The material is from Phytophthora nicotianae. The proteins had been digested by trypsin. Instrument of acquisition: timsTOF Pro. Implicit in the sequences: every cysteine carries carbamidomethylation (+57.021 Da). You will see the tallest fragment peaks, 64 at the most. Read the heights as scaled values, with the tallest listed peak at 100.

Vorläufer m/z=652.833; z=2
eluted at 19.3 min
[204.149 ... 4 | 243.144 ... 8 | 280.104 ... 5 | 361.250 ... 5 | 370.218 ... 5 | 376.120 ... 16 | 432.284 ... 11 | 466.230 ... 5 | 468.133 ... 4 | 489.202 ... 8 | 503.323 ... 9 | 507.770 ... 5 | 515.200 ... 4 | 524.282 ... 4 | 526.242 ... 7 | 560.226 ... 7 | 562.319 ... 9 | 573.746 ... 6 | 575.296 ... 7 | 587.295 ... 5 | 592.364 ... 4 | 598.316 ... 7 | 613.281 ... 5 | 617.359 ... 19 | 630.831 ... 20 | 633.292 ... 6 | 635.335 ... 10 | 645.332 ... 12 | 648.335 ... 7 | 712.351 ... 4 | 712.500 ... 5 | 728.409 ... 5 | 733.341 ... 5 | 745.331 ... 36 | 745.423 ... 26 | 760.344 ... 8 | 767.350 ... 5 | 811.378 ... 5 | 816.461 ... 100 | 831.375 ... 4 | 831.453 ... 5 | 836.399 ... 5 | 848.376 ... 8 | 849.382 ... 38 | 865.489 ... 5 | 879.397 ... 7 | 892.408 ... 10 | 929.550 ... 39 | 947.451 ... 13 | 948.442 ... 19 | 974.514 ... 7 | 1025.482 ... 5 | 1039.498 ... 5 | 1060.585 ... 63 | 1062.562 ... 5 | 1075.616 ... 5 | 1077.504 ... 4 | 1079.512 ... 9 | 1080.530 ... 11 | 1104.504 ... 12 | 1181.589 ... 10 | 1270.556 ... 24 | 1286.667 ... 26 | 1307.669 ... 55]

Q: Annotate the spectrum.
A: 816.461 [y8], 1060.585 [y10], 929.550 [y9], 745.423 [y7], 617.359 [y6], 376.120 [b3], 432.284 [y4], 503.323 [y5], 489.202 [b4], 1039.498 [b10-H2O], 361.250 [y3]

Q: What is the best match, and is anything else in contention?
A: DEMIAQNAALTK
P(correct): 99%

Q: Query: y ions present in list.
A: y3, y4, y5, y6, y7, y8, y9 and y10.

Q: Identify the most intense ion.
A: The peak at m/z 816.461 is y8: the last 8 residues (AQNAALTK), charge 1+.